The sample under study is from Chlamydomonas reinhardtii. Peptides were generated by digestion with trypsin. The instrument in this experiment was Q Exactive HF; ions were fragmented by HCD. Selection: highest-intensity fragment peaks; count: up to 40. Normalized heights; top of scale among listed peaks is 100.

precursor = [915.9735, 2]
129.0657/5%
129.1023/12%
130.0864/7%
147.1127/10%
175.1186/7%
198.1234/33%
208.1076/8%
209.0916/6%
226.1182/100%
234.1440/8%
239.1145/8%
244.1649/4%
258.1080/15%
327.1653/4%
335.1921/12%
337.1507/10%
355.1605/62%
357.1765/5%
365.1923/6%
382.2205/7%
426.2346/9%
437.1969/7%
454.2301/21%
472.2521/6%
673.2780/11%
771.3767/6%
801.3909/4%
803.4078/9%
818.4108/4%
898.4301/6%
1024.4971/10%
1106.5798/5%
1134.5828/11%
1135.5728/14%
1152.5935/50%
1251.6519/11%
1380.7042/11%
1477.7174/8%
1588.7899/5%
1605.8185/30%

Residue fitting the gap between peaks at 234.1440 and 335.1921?
Peak-to-peak difference 101.0481; matches threonine (T), residue mass 101.0477.

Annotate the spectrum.
129.1023  y_1-H2O+
130.0864  y_1-NH3+
147.1127  y_1+
198.1234  a_2+
208.1076  b_2-H2O+
209.0916  b_2-NH3+
226.1182  b_2+
234.1440  y_2+
239.1145  int. HT
258.1080  int. QE
335.1921  y_3+
337.1507  int. PQE-H2O
355.1605  int. PQE
357.1765  int. QEV
382.2205  int. PQR
437.1969  int. PAMH
454.2301  int. PQEV
472.2521  y_4+
771.3767  y_7+
803.4078  y_14++
1134.5828  y_10-H2O+
1135.5728  y_10-NH3+
1152.5935  y_10+
1251.6519  y_11+
1380.7042  y_12+
1588.7899  y_14-NH3+
1605.8185  y_14+

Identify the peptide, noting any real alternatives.
PQPQEVPQRPAMHTSK
Confidence in the match: high

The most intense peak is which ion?
m/z 226.1182 = b_2+; the first 2 residues (PQ), charge 1+.

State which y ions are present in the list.
y1, y2, y3, y4, y7, y10, y11, y12 and y14.